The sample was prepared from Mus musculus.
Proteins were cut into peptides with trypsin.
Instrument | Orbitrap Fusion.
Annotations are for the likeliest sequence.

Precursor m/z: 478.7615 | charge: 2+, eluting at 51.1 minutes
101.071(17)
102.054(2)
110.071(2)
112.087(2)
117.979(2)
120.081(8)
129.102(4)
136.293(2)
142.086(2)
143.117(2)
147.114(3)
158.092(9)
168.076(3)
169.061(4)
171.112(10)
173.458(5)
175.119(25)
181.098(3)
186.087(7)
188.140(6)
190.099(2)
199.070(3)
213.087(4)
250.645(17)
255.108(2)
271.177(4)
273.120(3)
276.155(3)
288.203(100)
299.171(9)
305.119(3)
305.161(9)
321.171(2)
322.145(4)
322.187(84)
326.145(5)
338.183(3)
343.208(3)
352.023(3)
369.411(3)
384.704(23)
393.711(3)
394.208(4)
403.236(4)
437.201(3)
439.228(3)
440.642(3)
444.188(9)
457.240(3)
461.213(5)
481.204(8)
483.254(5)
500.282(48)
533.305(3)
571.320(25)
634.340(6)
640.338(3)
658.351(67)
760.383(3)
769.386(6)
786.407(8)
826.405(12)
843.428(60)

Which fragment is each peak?
| m/z | ion |
|---|---|
| 175.119 | y1 |
| 288.203 | y2 |
| 500.282 | y4 |
| 250.645 | y4++ |
| 571.320 | y5 |
| 658.351 | y6 |
| 786.407 | y7 |
| 393.711 | y7++ |
| 843.428 | y8 |
| 171.112 | b2 |
| 299.171 | b3 |
| 457.240 | b5 |
| 158.092 | y1-NH3 |
| 483.254 | y4-NH3 |
| 640.338 | y6-H2O |
| 321.171 | y6-NH3++ |
| 769.386 | y7-NH3 |
| 384.704 | y7-H2O++ |
| 826.405 | y8-NH3 |
| 439.228 | b5-H2O |
| 143.117 | a2 |
| 271.177 | a3 |
| 186.087 | GQ internal |
| 213.087 | PD internal |
| 255.108 | GQS-H2O internal |
| 273.120 | GQS internal |
| 101.071 | Imm-Q |
| 112.087 | Imm-R-NH3 |

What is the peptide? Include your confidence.
IGQSAPDIR
Confidence: 99%